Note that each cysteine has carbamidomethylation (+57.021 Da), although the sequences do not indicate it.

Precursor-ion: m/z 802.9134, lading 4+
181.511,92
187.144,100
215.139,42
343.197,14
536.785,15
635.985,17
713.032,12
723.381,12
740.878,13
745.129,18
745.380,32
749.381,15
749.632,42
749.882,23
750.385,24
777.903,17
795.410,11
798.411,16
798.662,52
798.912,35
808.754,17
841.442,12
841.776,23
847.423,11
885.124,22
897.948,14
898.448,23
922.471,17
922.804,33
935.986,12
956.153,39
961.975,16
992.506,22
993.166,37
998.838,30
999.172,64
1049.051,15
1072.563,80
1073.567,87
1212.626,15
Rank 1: TLQTNEVQQALNHAGFRLDPPVLAAMMSR, probability 60%
What each peak is: a2 (187.144) | b2 (215.139) | b3 (343.197) | y10++ (536.785) | b19+++ (713.032) | b20+++ (745.380) | y27++++ (749.381) | y27++++ M+1 (749.632) | y27++++ M+2 (749.882) | p-H2O++++ (798.411) | p-NH3++++ (798.662) | p-NH3++++ M+1 (798.912) | y23+++ (841.442) | y23+++ M+1 (841.776) | y25+++ (922.471) | y25+++ M+1 (922.804) | y26+++ (956.153) | y27+++ (998.838) | y27+++ M+1 (999.172) | y10 (1072.563) | y10 M+1 (1073.567)

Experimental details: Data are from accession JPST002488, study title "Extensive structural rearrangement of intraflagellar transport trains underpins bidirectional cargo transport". The sample was prepared from Chlamydomonas reinhardtii. The sample: strain: CC-4422 (dhc1b-3, mt+); genotype: dhc1b-3 temperature-sensitive dynein-2 heavy chain mutant; material: cilia; treatment: 34 °C for 10 hours, in situ DSSO cross-linking; medium: Tris-acetate-phosphate (TAP); extract: DSSO cross-linked peptides, size exclusion chromatography fraction; fraction: SEC A4. Cleaved with trypsin. Mass spectrometer used: Orbitrap Eclipse.